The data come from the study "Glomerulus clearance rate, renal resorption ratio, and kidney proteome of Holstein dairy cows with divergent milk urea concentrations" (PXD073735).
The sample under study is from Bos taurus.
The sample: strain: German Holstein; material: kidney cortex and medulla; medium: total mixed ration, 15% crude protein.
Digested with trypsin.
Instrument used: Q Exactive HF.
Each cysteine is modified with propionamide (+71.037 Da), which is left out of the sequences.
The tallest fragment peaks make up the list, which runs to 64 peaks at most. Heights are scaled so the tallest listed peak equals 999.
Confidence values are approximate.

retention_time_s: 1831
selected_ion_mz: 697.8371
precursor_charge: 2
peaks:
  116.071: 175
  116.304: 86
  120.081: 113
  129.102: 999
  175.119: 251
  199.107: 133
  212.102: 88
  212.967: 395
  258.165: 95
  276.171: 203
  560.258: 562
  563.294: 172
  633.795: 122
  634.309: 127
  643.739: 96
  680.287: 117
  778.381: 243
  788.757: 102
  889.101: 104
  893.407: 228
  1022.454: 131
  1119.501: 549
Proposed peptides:
- KFPEDGSAPYGAR, 0.99
Modifications: none
Chemical formula: C62H91N17O20
Theoretical neutral mass: 1393.6626 Da
Share of listed intensity explained: 52%
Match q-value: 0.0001
From protein: Fructose-1,6-bisphosphatase isozyme 2 (FBP2, Q2KJJ9)
Location: 232-244
Protein's organism: Bos taurus
Precursor neutral mass: 1393.660 Da
Fragment assignments:
* 120.081 = Imm-F
* 175.119 = y_1+
* 258.165 = b_2-H2O+
* 276.171 = b_2+
* 560.258 = y_11++
* 563.294 = y_5+
* 633.795 = y_12++
* 778.381 = y_8+
* 893.407 = y_9+
* 1022.454 = y_10+
* 1119.501 = y_11+